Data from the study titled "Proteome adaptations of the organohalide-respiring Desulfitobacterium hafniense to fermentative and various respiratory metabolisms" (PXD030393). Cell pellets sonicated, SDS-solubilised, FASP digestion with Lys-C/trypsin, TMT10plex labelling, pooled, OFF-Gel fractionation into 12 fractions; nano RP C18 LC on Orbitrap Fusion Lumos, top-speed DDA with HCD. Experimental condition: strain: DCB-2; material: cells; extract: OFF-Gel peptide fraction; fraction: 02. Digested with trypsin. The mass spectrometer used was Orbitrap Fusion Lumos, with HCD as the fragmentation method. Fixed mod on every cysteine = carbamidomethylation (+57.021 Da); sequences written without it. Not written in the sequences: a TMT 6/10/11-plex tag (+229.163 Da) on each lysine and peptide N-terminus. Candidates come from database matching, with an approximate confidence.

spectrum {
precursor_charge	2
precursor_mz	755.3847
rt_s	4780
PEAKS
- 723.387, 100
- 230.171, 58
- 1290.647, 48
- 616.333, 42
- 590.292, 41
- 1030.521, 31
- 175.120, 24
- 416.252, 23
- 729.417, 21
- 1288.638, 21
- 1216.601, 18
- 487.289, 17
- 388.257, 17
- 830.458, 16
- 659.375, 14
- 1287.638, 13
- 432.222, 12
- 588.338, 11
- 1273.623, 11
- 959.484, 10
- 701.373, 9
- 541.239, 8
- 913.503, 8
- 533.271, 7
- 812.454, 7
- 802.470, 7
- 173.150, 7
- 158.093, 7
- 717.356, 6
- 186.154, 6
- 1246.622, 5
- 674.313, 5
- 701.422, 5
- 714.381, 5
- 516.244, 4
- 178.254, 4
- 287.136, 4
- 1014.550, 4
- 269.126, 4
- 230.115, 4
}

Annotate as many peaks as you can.
- prec-CH4SO++, 723.387
- whole tag, 230.171
- b(3)+, 616.333
- y(9)-CH4SO+, 1030.521
- y(1)+, 175.120
- b(1)+, 416.252
- b(4)+, 729.417
- b(2)+, 487.289
- a(1)+, 388.257
- b(5)+, 830.458
- y(3)+, 432.222
- a(3)+, 588.338
- b(6)-H2O+, 959.484
- b(6)-CH4SO+, 913.503
- y(4)+, 533.271
- b(5)-H2O+, 812.454
- a(5)+, 802.470
- y(1)-NH3+, 158.093
- y(6)-CH4SO+, 717.356
- a(4)+, 701.422
- y(4)-NH3+, 516.244
- y(2)-NH3+, 287.136
- b(7)-CH4SO+, 1014.550

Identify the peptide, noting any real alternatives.
WAELTM(ox)TQER
Posterior probability: 99%

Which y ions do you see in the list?
y1, y3 and y4.